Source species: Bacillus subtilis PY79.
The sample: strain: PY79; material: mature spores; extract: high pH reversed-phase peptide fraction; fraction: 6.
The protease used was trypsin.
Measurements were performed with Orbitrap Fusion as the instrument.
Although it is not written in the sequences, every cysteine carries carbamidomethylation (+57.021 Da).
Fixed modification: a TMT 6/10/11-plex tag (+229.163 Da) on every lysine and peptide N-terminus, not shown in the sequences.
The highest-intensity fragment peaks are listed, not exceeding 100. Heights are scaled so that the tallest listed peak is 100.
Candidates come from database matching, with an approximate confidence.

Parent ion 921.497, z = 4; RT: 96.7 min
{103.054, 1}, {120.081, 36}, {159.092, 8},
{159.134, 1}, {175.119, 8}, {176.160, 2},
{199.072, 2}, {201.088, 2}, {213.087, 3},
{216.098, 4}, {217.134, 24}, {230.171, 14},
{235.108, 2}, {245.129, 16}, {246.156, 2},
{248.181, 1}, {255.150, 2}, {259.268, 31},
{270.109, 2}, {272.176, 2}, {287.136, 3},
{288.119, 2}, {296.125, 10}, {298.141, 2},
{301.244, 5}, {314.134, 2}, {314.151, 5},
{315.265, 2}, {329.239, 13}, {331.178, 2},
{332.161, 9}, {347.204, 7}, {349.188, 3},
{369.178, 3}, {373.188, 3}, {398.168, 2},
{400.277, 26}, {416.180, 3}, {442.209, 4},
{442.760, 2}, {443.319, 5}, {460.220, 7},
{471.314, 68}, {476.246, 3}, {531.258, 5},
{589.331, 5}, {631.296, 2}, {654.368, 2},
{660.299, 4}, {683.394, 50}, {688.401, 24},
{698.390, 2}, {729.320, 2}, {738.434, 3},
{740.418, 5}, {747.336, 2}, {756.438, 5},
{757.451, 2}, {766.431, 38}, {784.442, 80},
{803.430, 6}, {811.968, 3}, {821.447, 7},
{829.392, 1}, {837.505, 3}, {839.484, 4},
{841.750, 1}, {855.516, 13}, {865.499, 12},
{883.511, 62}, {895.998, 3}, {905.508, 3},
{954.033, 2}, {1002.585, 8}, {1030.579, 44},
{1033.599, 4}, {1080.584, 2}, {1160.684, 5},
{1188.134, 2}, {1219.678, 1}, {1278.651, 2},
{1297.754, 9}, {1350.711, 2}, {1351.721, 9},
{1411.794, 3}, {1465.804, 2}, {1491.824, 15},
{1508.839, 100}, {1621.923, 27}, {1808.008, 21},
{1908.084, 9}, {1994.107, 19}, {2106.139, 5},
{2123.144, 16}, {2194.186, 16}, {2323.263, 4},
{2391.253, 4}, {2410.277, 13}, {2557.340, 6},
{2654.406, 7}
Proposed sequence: VAAPDTVFPFSQAESVWLPNHKDVLETAR (prob. 99%)
Chemical formula: C163[13C]8H262N40[15N]2O48; Theoretical neutral mass: 3681.9561 Da; Intensity explained: 85%; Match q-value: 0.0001; Taxon: Bacillus subtilis; Measured neutral mass: 3681.959 Da
Peak identities: 1508.84 (y11); 784.44 (b6); 471.31 (b3); 883.51 (b7); 683.39 (b5); 1030.58 (b8); 766.43 (b6-H2O); 120.08 (F immonium); 1621.92 (y12); 400.28 (b2); 217.13 (int FP-CO); 688.40 (y6); 1808.01 (y13); 1994.11 (y15); 245.13 (int FP); 2123.14 (y16); 2194.19 (y17); 1491.82 (y11-NH3); 230.17 (whole tag); 329.24 (b1); 855.52 (a7); 865.50 (b7-H2O); 296.13 (int PDT-H2O); 332.16 (int PFS); 1297.75 (y9); 159.09 (W immonium); 175.12 (y1); 1002.59 (a8); 347.20 (y3); 821.45 (int PNHKD); 460.22 (int PFSQ); 803.43 (y7); 443.32 (a3); 314.15 (int PFS-H2O); 531.26 (int PFSQA); 2106.14 (y16-NH3); 589.33 (y5); 1160.68 (y8); 301.24 (a1); 216.10 (int SQ); 660.30 (int PFSQAE); 2391.25 (y19-H2O); 213.09 (int PD); 896.00 (y13-NH3++); 287.14 (int SQA); 476.25 (y4); 373.19 (int SVW); 416.18 (int SQAE); 1411.79 (y10); 270.11 (int AES-H2O); 314.13 (int PDT); 288.12 (int AES); 235.11 (int FS); 246.16 (y2); 201.09 (int AE); 954.03 (y14++)